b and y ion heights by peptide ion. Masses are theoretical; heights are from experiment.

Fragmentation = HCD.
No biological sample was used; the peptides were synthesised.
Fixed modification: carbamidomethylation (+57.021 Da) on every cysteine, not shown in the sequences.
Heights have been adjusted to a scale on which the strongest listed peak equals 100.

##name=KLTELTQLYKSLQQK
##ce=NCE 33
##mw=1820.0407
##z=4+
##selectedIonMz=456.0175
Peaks
147.113 ... 34 <y1>
242.186 ... 20 <b2>
275.171 ... 18 <y2>
336.534 ... 3 <y8+++>
343.234 ... 8 <b3>
343.708 ... 7 <b6++>
366.224 ... 30 <y6++>
403.230 ... 16 <y3>
447.756 ... 70 <y7++>
464.279 ... 3 <b8++>
472.277 ... 84 <b4>
504.298 ... 61 <y8++>
516.314 ... 18 <y4>
527.294 ... 3 <y13+++>
568.327 ... 28 <y9++>
585.361 ... 62 <b5>
603.346 ... 100 <y5>
618.851 ... 20 <y10++>
675.393 ... 3 <y11++>
686.408 ... 10 <b6>
731.441 ... 56 <y6>
814.467 ... 7 <b7>
894.504 ... 39 <y7>
1007.588 ... 11 <y8>
//

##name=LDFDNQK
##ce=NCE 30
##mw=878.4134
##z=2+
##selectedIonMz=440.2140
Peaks
147.113 ... 9 <y1>
229.118 ... 41 <b2>
275.171 ... 12 <y2>
326.158 ... 5 <y5++>
389.214 ... 35 <y3>
504.241 ... 45 <y4>
651.310 ... 100 <y5>
766.337 ... 100 <y6>
//

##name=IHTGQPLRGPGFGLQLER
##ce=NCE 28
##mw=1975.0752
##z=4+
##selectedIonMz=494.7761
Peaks
175.119 ... 10 <y1>
209.126 ... 2 <y3++>
251.150 ... 17 <b2>
273.156 ... 5 <y4++>
304.162 ... 12 <y2>
329.698 ... 2 <y5++>
352.198 ... 3 <b3>
417.246 ... 46 <y3>
440.239 ... 2 <b13+++>
480.772 ... 3 <b9++>
537.278 ... 7 <b5>
545.304 ... 63 <y4>
557.809 ... 41 <b11++>
558.314 ... 19 <b16+++>
631.344 ... 14 <b12++>
658.388 ... 7 <y5>
659.854 ... 100 <b13++>
715.410 ... 7 <y6>
716.396 ... 17 <b14++>
720.410 ... 7 <y13++>
780.426 ... 4 <b15++>
//

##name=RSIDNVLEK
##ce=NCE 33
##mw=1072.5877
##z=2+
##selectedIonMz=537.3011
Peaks
147.113 ... 40 <y1>
236.629 ... 1 <b4++>
276.155 ... 25 <y2>
293.651 ... 5 <b5++>
343.185 ... 5 <b6++>
357.224 ... 4 <b3>
389.239 ... 15 <y3>
399.727 ... 1 <b7++>
472.251 ... 43 <b4>
488.308 ... 2 <y4>
586.294 ... 88 <b5>
602.351 ... 6 <y5>
685.363 ... 100 <b6>
798.447 ... 49 <b7>
830.462 ... 2 <y7>
917.494 ... 2 <y8>
927.489 ... 39 <b8>
//

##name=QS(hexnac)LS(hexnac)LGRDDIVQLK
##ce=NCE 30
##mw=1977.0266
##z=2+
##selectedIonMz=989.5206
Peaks
147.113 ... 43 <y1>
260.197 ... 100 <y2>
388.255 ... 72 <y3>
419.177 ... 5 <b2>
487.324 ... 49 <y4>
600.408 ... 61 <y5>
715.435 ... 23 <y6>
780.436 ... 5 <y12++>
1043.584 ... 36 <y9>
1156.668 ... 18 <y10>
1263.606 ... 6 <b8>
1378.633 ... 29 <b9>
1446.780 ... 13 <y11>
1491.717 ... 5 <b10>
1559.864 ... 7 <y12>
1590.786 ... 17 <b11>
//

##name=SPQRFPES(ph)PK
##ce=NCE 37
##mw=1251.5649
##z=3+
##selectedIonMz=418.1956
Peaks
147.113 ... 50 <y1>
185.092 ... 14 <b2>
235.130 ... 4 <b4++>
244.166 ... 100 <y2>
357.190 ... 48 <b6++>
469.252 ... 8 <b4>
637.259 ... 5 <y5>
842.416 ... 8 <b7>
//

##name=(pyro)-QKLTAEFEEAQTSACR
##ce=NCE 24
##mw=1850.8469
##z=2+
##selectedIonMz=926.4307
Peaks
175.119 ... 18 <y1>
240.134 ... 24 <b2>
335.150 ... 16 <y2>
353.218 ... 36 <b3>
406.187 ... 19 <y3>
454.266 ... 39 <b4>
493.219 ... 36 <y4>
525.303 ... 41 <b5>
594.266 ... 57 <y5>
654.346 ... 53 <b6>
722.325 ... 46 <y6>
750.325 ... 6 <y13++>
793.362 ... 75 <y7>
801.414 ... 28 <b7>
806.867 ... 6 <y14++>
922.405 ... 73 <y8>
930.457 ... 29 <b8>
1051.447 ... 71 <y9>
1059.499 ... 20 <b9>
1130.536 ... 14 <b10>
1198.516 ... 100 <y10>
1258.595 ... 16 <b11>
1327.558 ... 59 <y11>
1359.643 ... 5 <b12>
1398.595 ... 35 <y12>
1446.675 ... 4 <b13>
1499.643 ... 24 <y13>
1612.727 ... 5 <y14>
//

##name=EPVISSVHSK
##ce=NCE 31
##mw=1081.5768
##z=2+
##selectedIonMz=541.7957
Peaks
147.113 ... 4 <y1>
227.103 ... 2 <b2>
234.145 ... 10 <y2>
326.171 ... 2 <b3>
371.204 ... 16 <y3>
379.214 ... 8 <y7++>
428.748 ... 3 <y8++>
470.272 ... 5 <y4>
477.274 ... 7 <y9++>
557.304 ... 21 <y5>
644.336 ... 100 <y6>
757.420 ... 36 <y7>
856.489 ... 15 <y8>
//

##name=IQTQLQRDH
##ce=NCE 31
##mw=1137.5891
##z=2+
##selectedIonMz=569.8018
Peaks
156.077 ... 18 <y1>
242.150 ... 47 <b2>
271.104 ... 5 <y2>
343.198 ... 11 <b3>
427.205 ... 12 <y3>
449.230 ... 27 <y7++>
471.256 ... 4 <b4>
513.260 ... 33 <y8++>
555.263 ... 23 <y4>
584.340 ... 5 <b5>
668.347 ... 27 <y5>
796.406 ... 21 <y6>
868.500 ... 4 <b7>
897.454 ... 100 <y7>
983.527 ... 11 <b8>
1025.512 ... 6 <y8>
//

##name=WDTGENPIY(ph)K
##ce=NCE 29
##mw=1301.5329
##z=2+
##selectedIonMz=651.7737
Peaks
147.113 ... 15 <y1>
302.114 ... 31 <b2>
390.142 ... 56 <y2>
403.161 ... 10 <b3>
501.221 ... 8 <y8++>
503.227 ... 10 <y3>
589.225 ... 6 <b5>
600.279 ... 100 <y4>
714.322 ... 42 <y5>
843.365 ... 10 <y6>
900.386 ... 46 <y7>
1001.434 ... 78 <y8>
1116.461 ... 40 <y9>
//